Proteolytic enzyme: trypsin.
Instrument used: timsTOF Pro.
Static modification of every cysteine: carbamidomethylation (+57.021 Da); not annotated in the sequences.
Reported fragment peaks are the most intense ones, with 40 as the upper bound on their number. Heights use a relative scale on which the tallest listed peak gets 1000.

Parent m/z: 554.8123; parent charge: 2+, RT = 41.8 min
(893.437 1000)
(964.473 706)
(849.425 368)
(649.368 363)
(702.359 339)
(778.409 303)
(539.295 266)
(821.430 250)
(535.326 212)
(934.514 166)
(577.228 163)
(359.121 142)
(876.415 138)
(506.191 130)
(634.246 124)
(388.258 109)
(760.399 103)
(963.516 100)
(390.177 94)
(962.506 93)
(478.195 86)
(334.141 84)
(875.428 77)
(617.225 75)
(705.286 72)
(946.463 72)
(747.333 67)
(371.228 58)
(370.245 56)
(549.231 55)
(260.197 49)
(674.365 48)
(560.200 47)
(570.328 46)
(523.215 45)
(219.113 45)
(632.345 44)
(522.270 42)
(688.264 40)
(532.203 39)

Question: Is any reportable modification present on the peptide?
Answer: None.

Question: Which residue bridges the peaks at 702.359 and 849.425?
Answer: Gap: 147.066 | Match: phenylalanine (F) | Residue mass: 147.068

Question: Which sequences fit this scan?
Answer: RPGLDYFIK (0.95)

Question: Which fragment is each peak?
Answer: 849.425 [b7+]; 702.359 [b6+]; 539.295 [b5+]; 821.430 [a7+]; 934.514 [y8-H2O+]; 963.516 [b8+ isotope]; 962.506 [b8+]; 260.197 [y2+]; 674.365 [a6+]; 570.328 [y4+]; 522.270 [b5-NH3+]

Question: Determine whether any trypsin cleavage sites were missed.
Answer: None were missed.